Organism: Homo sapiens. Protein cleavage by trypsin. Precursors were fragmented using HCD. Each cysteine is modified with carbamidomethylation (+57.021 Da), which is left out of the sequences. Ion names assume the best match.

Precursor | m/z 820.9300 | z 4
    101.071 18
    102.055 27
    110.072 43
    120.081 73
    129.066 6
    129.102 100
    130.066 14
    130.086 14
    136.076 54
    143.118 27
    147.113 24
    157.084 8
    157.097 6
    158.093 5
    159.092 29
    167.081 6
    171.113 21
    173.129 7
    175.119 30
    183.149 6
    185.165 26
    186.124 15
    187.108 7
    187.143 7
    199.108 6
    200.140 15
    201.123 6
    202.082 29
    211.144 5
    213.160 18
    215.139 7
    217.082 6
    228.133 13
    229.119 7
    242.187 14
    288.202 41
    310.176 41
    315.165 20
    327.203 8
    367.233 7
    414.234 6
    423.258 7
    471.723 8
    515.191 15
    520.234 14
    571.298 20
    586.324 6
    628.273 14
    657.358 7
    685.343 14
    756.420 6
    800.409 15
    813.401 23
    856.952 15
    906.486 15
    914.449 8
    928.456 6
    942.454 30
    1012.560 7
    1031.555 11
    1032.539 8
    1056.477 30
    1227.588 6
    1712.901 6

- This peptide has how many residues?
  A total of 27 residues.

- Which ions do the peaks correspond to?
  147.113 → y1
310.176 → y2
423.258 → y3
586.324 → y4
657.358 → y5
756.420 → y6
800.409 → y13++
1712.901 → y14
856.952 → y14++
906.486 → y15++
571.298 → b4
685.343 → b5
813.401 → b6
942.454 → b7
471.723 → b7++
1056.477 → b8
129.102 → y1-H2O
130.086 → y1-NH3
520.234 → b8-NH3++
914.449 → a7
315.165 → SNL internal
327.203 → NLV internal
414.234 → VSNL internal
101.071 → imm(Q)
102.055 → imm(E)
136.076 → imm(Y)
159.092 → imm(W)

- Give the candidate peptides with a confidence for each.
  WRVENQENVSNLVIEDTELKQVAYIYK
Probability correct: 99%
Alternatives: nothing close